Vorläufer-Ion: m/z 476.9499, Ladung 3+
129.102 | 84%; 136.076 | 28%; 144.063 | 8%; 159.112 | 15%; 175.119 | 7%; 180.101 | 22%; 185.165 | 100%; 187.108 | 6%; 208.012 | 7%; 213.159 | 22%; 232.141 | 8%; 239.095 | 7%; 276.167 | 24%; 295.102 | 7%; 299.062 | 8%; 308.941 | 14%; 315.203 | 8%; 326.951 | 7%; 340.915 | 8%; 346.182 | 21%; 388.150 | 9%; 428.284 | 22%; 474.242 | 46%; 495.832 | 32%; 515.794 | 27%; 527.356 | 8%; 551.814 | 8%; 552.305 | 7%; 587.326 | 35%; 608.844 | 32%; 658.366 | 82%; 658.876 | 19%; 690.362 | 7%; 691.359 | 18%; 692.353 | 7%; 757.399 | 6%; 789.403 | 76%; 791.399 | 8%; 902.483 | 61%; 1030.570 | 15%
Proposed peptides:
* IVSVKLMAIQNGR (very high, 99%)
Modifications: none; Chemical formula: C62H113N19O17S; Theoretical neutral mass: 1427.8283 Da; Intensity explained: 63%; Bond coverage: 10 of 12; Protein: DEP domain-containing protein 7 (DEPDC7, Q96QD5); Species: Homo sapiens; Order not fixed by the main ion series: I1-V2, S3-V4
What each peak is:
129.102 | 84% <?>; 136.076 | 28% <?>; 144.063 | 8% <?>; 159.112 | 15% <int(VS-CO)>; 175.119 | 7% <y1>; 180.101 | 22% <?>; 185.165 | 100% <a2>; 187.108 | 6% <int(VS)>; 208.012 | 7% <?>; 213.159 | 22% <b2>; 232.141 | 8% <y2>; 239.095 | 7% <?>; 276.167 | 24% <?>; 295.102 | 7% <?>; 299.062 | 8% <?>; 308.941 | 14% <?>; 315.203 | 8% <int(SVK)>; 326.951 | 7% <?>; 340.915 | 8% <?>; 346.182 | 21% <y3>; 388.150 | 9% <?>; 428.284 | 22% <int(SVKL)>; 474.242 | 46% <y4>; 495.832 | 32% <?>; 515.794 | 27% <y9^2+>; 527.356 | 8% <b5>; 551.814 | 8% <?>; 552.305 | 7% <?>; 587.326 | 35% <y5>; 608.844 | 32% <y11^2+>; 658.366 | 82% <y6>; 658.876 | 19% <?>; 690.362 | 7% <?>; 691.359 | 18% <?>; 692.353 | 7% <?>; 757.399 | 6% <?>; 789.403 | 76% <y7>; 791.399 | 8% <?>; 902.483 | 61% <y8>; 1030.570 | 15% <y9>

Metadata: Organism(s): Homo sapiens. For digestion, trypsin was used. Which fragmentation method? HCD.